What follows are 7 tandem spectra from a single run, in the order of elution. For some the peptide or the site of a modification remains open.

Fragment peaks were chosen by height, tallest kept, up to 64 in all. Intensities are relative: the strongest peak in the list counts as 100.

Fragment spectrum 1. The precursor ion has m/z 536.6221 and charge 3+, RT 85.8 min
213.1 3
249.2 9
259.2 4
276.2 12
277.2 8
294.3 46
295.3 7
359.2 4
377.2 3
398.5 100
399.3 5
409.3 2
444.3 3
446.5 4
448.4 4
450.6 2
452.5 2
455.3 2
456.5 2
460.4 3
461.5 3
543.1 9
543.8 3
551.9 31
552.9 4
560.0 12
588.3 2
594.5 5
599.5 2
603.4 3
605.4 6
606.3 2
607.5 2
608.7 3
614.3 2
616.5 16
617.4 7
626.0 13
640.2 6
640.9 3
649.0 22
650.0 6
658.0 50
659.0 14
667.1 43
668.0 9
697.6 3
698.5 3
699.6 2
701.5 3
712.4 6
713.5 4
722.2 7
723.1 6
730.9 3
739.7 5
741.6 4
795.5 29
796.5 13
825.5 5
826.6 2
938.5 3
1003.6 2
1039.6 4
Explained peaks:
b2 276.2
y2 294.3
b3 377.2
y3 409.3
y7(2+) 446.5
b9-18(2+) 543.1
b9(2+) 551.9
y9(2+) 560.0
b5 603.4
y5 605.4
y5 13C 606.3
y10(2+) 616.5
b11-18(2+) 649.0
b11(2+) 658.0
y11(2+) 667.1
b8 1003.6
Suggested sequence: M[Oxidation]QTIINTK[Carbamidomethyl]VPDFK
Match confidence: medium, 70%
Also possible: n/a
Observed mass: 1606.844 Da

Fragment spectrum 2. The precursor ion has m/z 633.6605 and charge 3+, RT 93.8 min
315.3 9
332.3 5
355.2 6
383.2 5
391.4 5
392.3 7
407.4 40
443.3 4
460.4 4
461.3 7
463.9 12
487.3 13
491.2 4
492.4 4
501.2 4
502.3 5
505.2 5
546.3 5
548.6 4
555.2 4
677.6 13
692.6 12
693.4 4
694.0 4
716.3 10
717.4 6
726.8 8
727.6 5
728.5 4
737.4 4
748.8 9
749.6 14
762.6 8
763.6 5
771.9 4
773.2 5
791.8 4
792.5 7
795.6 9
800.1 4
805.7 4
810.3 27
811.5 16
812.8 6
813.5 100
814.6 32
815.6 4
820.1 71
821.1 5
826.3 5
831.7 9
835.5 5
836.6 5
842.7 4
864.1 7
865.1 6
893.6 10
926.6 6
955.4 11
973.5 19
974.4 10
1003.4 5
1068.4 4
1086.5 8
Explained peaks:
y5(2+) or y2-17 315.3
y2 332.3
y7(2+) 407.4
y3-18 443.3
y3 461.3
y8(2+) 463.9
b8(2+) 487.3
b5 546.3
y11(2+) 677.6
y6 716.3
y13(2+) 762.6
y7-18 795.6
b7 810.3
y7 813.5
y7 13C 814.6
y14(2+) 820.1
y15(2+) 893.6
y8 926.6
b8-18 955.4
b8 973.5
b8 13C 974.4
b9 1086.5
Suggested sequence: LM[Oxidation]DAVTYYLPSPAEK[Carbamidomethyl]K
Match confidence: medium, 65%
Also possible: LM[Oxidation]DAVTYYLPSPAEKK[Carbamidomethyl] [very low, 5%]
Observed mass: 1897.960 Da

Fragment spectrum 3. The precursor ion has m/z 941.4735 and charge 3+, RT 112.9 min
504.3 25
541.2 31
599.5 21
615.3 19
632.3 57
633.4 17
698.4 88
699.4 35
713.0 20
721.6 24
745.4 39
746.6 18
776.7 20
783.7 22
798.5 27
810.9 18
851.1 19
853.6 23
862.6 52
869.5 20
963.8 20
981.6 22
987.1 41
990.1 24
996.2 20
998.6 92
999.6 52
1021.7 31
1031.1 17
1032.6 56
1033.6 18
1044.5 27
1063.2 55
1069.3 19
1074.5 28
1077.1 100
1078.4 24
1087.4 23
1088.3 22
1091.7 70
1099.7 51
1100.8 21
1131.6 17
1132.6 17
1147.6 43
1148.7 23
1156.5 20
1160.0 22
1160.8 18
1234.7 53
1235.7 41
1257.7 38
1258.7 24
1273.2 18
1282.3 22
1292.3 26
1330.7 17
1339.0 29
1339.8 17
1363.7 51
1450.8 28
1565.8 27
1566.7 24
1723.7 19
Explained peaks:
y4 504.3
b5 599.5
y5-17 615.3
y5 632.3
y5 13C 633.4
b6 698.4
b6 13C 699.4
b14-18(2+) 721.6
y6 745.4
y6 13C 746.6
y14(2+) 783.7
a7 798.5
y16-18(2+) 853.6
y16(2+) 862.6
y18(2+) 963.8
b9-17 981.6
b19-18(2+) 987.1
y19-18(2+) 990.1
b19(2+) 996.2
b9 998.6
b9 13C 999.6
y9 1032.6
y9 13C 1033.6
y20(2+) 1063.2
b10 1099.7
b10 13C 1100.8
y10 1147.6
y10 13C 1148.7
b22(2+) 1160.0
y11 1234.7
y11 13C 1235.7
b12 1257.7
b12 13C 1258.7
b24-18(2+) 1273.2
b24(2+) 1282.3
b25(2+) 1339.0
y12 1363.7
y13 1450.8
y14 1565.8
y14 13C 1566.7
y16 1723.7
Suggested sequence: VRELTVQATTGTN[Deamidated]SESDLSSIQDEIK
Match confidence: medium, 80%
Also possible: VRELTVQ[Deamidated]ATTGTNSESDLSSIQDEIK [very low, 10%]
Source protein: Flagellin (fliC, P04949)
Observed mass: 2821.399 Da

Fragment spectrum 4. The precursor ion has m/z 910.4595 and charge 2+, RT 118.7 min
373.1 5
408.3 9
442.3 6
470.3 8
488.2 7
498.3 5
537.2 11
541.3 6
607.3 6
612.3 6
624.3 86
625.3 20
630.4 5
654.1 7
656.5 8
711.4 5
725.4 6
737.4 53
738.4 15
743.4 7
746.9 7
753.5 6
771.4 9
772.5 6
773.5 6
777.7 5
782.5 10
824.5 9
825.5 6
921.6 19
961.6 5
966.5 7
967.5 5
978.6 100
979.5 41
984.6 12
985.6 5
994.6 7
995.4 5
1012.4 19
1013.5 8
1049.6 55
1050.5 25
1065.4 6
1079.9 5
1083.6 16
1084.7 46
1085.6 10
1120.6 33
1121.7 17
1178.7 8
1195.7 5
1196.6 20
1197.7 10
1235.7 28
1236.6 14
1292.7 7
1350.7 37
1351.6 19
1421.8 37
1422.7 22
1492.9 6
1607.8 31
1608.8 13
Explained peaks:
y3 408.3
a5 442.3
b5 470.3
y4 537.2
y5-17 607.3
y5 624.3
y5 13C 625.3
y14(2+) 711.4
y6 737.4
y6 13C 738.4
a8 743.4
y15(2+) 746.9
b8-18 753.5
b8 771.4
b8 13C 772.5
b9-18 824.5
y8 921.6
y9-17 961.6
y9 978.6
y9 13C 979.5
a11 984.6
b11-18 994.6
b11 1012.4
b11 13C 1013.5
y10 1049.6
y10 13C 1050.5
b12 1083.6
y11 1120.6
y11 13C 1121.7
b13-18 1178.7
b13 1196.6
b13 13C 1197.7
y12 1235.7
y12 13C 1236.6
y13 1350.7
y13 13C 1351.6
y14 1421.8
y14 13C 1422.7
y15 1492.9
y16 1607.8
y16 13C 1608.8
Suggested sequence: IVN[Deamidated]AADDAAGLAISENFK
Match confidence: high, 98%
Also possible: n/a
Bond coverage: 14 of 17
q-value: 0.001
Observed mass: 1818.904 Da

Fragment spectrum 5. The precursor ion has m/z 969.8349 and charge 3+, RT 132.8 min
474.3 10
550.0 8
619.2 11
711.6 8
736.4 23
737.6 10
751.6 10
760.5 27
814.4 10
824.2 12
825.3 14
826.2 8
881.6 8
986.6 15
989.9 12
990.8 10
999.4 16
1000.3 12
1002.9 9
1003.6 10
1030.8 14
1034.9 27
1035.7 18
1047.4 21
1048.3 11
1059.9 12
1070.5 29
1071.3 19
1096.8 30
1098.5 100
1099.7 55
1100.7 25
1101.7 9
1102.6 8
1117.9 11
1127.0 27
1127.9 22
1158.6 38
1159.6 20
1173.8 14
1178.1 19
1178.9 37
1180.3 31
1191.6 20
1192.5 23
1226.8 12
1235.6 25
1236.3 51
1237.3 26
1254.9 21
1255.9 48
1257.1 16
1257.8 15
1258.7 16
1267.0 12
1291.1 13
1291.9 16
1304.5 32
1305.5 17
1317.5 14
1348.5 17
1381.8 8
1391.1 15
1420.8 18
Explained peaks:
y10(2+) 550.0
y13(2+) 751.6
b6 814.4
y14(2+) 825.3
y17(2+) 989.9
y18(2+) 1047.4
y19(2+) 1096.8
y10 1098.5
y10 13C 1099.7
y20(2+) 1178.1
y11 1226.8
y21(2+) 1235.6
b10 1258.7
y22(2+) 1304.5
Suggested sequence: WLHDYVDVTEFFQKPEVLAEALTR as its M+1 isotope
Match confidence: fairly high, 90%
Also possible: n/a
Bond coverage: 10 of 23
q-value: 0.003
Source protein: Phenylalanine--tRNA ligase beta subunit (pheT, Q6MMJ1)
Observed mass: 2906.483 Da (M+1 peak)

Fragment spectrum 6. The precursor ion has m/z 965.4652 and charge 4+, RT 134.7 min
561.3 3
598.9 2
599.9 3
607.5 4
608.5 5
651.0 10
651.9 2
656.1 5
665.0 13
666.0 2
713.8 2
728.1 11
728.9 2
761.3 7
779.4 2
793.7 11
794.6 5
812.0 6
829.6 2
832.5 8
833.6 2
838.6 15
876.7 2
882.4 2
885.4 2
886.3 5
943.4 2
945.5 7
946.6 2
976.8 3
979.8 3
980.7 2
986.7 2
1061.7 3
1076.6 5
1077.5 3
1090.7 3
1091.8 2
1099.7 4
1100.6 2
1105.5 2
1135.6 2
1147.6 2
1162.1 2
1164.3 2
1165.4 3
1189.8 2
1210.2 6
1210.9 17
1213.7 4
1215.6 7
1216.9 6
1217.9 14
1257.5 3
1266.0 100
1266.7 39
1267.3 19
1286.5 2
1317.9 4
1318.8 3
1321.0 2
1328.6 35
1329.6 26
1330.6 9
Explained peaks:
y5 561.3
b11(2+) 665.0
y8 832.5
y8 13C 833.6
y9 945.5
y9 13C 946.6
y10 1076.6
y10 13C 1077.5
y11 1213.7
b10 1215.6
y23(2+) 1266.0
b11 1328.6
b11 13C 1329.6
Suggested sequence: NDPYDRFSYGIPPQSYGELAFVQHMIASLNENGK as its M+1 isotope
Match confidence: fairly high, 85%
Also possible: n/a
Bond coverage: 7 of 33
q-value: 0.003
Source protein: site-specific DNA-methyltransferase (adenine-specific) (hsdM, Q6MH61)
Observed mass: 3857.832 Da (M+1 peak)

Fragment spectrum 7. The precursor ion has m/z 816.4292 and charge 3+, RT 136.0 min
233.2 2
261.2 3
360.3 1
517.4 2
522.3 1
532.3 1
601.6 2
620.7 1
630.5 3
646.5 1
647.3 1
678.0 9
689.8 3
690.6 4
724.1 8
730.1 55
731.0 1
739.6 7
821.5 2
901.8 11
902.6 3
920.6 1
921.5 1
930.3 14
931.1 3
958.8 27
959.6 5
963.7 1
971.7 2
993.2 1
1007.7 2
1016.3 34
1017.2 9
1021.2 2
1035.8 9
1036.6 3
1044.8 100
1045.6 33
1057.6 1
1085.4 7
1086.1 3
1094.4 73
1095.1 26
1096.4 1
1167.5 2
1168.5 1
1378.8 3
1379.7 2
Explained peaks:
b2 261.2
y19(3+) 678.0
y12(2+) 689.8
y21-18(3+) or y21-17(3+) 724.1
y21(3+) 730.1
y13(2+) 739.6
y7 821.5
y16(2+) 901.8
y17(2+) 930.3
y18(2+) 958.8
y19(2+) 1016.3
y20-18(2+) 1035.8
y20(2+) 1044.8
y21(2+) 1094.4
y12 1378.8
y12 13C 1379.7
Suggested sequence: LFVGN[Deamidated]GGPNLVSSFHVIGEIFDK
Match confidence: medium, 70%
Also possible: LFVGNGGPN[Deamidated]LVSSFHVIGEIFDK [very low, 15%]
Observed mass: 2446.266 Da

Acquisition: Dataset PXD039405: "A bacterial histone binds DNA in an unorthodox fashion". Sample conditions: organism: Bdellovibrio bacteriovorus; material: cells; extract: sucrose gradient top fraction (soluble cytosolic proteins); method: LTQ Orbitrap Velos, CID, 120 min stepped gradient. The proteins had been digested by trypsin. Frag. method: CID. Fragment tolerance: 0.5 m/z.